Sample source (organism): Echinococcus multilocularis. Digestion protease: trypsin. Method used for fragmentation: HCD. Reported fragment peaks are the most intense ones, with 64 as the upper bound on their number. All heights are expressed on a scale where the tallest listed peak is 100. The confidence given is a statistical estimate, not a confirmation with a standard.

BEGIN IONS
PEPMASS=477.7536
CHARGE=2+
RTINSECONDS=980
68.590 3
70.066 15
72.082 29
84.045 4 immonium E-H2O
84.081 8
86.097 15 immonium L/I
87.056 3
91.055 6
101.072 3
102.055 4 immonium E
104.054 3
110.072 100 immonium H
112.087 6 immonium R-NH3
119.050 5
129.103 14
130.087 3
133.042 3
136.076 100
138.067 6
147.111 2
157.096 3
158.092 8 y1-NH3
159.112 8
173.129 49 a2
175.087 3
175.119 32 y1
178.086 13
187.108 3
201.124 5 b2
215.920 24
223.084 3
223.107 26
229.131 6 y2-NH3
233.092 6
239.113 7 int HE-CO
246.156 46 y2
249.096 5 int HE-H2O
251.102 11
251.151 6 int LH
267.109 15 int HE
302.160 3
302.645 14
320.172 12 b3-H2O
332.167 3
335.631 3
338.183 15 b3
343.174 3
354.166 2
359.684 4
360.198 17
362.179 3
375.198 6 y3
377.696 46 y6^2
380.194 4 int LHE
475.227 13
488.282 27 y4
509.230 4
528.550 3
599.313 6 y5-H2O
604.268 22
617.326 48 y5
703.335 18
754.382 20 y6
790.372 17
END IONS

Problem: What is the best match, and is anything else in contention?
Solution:
  SLHELEAR (99%)
Likely co-fragmented peptide: YSVEDNAR, charge 2, m/z 477.22; its peaks: b2 251.102, y3 360.198, y4 475.227, y5 604.268, y6 703.335, y7 790.372